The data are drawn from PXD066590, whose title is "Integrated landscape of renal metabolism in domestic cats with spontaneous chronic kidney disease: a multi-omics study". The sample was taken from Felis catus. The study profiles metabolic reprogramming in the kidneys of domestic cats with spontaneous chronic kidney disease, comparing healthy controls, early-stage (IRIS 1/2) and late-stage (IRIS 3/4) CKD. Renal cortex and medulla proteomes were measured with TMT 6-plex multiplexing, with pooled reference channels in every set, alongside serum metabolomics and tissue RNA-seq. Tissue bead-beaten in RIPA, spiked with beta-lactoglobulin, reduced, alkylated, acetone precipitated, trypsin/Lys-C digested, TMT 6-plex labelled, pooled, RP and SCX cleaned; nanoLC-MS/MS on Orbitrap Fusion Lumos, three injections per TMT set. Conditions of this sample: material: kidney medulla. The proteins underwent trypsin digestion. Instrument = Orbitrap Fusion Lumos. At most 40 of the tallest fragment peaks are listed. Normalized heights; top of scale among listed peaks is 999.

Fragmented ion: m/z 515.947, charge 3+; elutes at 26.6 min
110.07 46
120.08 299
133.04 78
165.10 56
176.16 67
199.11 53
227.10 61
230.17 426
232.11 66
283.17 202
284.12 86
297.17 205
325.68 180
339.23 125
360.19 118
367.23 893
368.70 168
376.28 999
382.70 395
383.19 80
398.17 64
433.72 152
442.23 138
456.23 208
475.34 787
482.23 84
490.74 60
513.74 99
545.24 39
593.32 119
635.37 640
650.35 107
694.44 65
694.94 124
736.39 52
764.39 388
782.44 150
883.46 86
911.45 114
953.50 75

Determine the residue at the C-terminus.
The residue is lysine (K).

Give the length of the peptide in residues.
Its length is 9 residues.

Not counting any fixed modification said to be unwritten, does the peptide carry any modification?
Yes, the peptide is modified: a TMT 6/10/11-plex tag on the N-terminus, carbamidomethylation on C7 and a TMT 6/10/11-plex tag on K9.

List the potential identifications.
[TMT6plex]-HPEGNFC[Carbamidomethyl]VK[TMT6plex] (prob. 99%)

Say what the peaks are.
Imm-H (110.07); Imm-F (120.08); Imm-C(cam) (133.04); internal PE-CO (199.11); internal PE (227.10); intact tag (230.17); internal PEG (284.12); b3(2+) (297.17); b4(2+) (325.68); a1 (339.23); b1 (367.23); y1 (376.28); b5(2+) (382.70); internal PEGN (398.17); b6(2+) (456.23); y2 (475.34); internal PEGNF (545.24); b3 (593.32); y3 (635.37); b4 (650.35); a5 (736.39); b5 (764.39); y4 (782.44); a6 (883.46); b6 (911.45); y6 (953.50)

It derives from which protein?
alcohol dehydrogenase (ADH1C, A0ABI7ZWV5), residues 106 to 114.